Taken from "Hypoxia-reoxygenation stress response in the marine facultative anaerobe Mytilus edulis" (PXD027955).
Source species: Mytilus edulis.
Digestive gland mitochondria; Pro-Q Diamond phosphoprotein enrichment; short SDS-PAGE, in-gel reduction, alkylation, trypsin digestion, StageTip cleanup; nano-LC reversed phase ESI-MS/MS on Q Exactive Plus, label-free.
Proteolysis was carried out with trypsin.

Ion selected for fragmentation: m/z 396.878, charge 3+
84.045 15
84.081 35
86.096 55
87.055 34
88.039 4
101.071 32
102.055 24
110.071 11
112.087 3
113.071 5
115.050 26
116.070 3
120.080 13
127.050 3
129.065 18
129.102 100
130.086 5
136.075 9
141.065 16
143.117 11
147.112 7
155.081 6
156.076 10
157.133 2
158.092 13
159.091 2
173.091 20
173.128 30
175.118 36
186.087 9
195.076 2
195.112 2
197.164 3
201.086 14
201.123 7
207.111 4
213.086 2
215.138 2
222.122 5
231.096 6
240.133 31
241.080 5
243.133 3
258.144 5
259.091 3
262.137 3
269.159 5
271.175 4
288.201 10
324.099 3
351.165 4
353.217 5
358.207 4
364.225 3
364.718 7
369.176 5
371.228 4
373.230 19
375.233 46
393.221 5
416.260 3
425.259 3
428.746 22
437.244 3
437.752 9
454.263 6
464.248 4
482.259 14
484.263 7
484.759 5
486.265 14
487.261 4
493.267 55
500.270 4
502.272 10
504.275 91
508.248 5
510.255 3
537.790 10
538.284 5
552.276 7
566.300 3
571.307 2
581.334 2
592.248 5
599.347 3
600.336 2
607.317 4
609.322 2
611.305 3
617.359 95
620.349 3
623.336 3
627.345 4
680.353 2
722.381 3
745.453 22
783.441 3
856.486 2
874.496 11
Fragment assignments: 617.359: y5, 504.275: y4, 86.096: imm L/I, 493.267: y8-H2O(2+), 375.233: y3, 175.118: y1, 84.081: imm K-NH3, 87.055: a2, 101.071: internal-GA-CO, 240.133: internal-EK-H2O, 173.128: internal-SL-CO, 115.050: b2, 102.055: imm E, 745.453: y6, 428.746: y7-H2O(2+), 173.091: internal-AE-CO, 373.230: y6(2+), 129.065: internal-GA, 84.045: imm E-H2O, 486.265: y4-H2O, 201.086: internal-AE, 158.092: a3, 874.496: y7, 502.272: y8(2+), 537.790: y9(2+), 288.201: y2, 437.752: y7(2+), 186.087: b3, 364.718: y6-NH3(2+), 201.123: internal-SL, 231.096: internal-EE-CO, 353.217: internal-EKI-H2O, 241.080: internal-EE-H2O, 258.144: internal-EK, 500.270: internal-EEKI, 371.228: internal-EKI, 271.175: y2-NH3, 358.207: y3-NH3, 599.347: y5-H2O, 112.087: imm R-NH3, 364.225: y6-H2O(2+), 259.091: internal-EE, 243.133: internal-IE, 566.300: y10(2+), 856.486: y7-H2O, 600.336: y5-NH3, 215.138: internal-IE-CO
ID: GGAEEKIESLR [0.99]
Modifications: none | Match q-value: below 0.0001 | Protein: Succinate--CoA ligase [ADP/GDP-forming] subunit alpha, mitochondrial (MEDL_16659, A0A8S3R089) | Position in protein: 289-299 | Residues whose order the peaks leave open: none